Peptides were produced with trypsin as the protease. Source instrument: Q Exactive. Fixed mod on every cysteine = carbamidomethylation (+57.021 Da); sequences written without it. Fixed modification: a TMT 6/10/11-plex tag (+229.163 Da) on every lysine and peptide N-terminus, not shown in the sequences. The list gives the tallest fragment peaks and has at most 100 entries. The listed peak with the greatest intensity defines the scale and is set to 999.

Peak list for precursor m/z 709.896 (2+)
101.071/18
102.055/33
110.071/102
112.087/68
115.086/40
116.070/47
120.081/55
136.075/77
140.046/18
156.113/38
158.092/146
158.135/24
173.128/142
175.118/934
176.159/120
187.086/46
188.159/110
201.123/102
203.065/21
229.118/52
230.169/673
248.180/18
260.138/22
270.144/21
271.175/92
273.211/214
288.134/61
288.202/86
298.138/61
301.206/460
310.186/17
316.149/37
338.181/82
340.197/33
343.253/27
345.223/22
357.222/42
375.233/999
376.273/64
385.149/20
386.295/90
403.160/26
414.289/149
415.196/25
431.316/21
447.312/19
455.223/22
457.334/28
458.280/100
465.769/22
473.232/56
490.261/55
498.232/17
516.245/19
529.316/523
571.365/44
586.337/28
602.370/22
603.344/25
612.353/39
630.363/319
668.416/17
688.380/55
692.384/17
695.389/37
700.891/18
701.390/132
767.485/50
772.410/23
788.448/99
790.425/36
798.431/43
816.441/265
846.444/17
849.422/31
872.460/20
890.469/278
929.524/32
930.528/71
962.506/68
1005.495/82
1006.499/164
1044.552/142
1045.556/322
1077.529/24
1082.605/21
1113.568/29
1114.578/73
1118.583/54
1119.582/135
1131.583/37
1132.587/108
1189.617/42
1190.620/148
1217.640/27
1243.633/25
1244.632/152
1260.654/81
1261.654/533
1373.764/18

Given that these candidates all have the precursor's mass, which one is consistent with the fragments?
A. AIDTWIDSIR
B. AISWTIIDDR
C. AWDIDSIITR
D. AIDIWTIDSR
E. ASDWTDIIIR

Choice A (AIDTWIDSIR). b and y ion matches: 16 for A, 6 for B, 3 for C, 9 for D and 5 for E.

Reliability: 99%
Peak labels:
  112.087 imm. R-NH3
  158.092 y1-NH3
  173.128 int. SI-CO
  175.118 y1
  201.123 int. SI
  203.065 int. DS
  229.118 int. ID
  230.169 intact tag
  260.138 int. TW-CO
  271.175 y2-NH3
  273.211 a1
  288.134 int. TW
  288.202 y2
  298.138 int. IDS-H2O
  301.206 b1
  316.149 int. IDS
  357.222 y3-H2O
  375.233 y3
  385.149 int. DTW-H2O
  386.295 a2
  403.160 int. DTW
  414.289 b2
  415.196 int. WID
  473.232 y4-NH3
  490.261 y4
  516.245 int. IDTW
  529.316 b3
  602.370 a4
  603.344 y5
  612.353 b4-H2O
  630.363 b4
  700.891 p-H2O²⁺
  788.448 a5
  798.431 b5-H2O
  816.441 b5
  872.460 y7-H2O
  890.469 y7
  929.524 b6
  1005.495 y8
  1044.552 b7
  1113.568 b8-H2O
  1118.583 y9
  1131.583 b8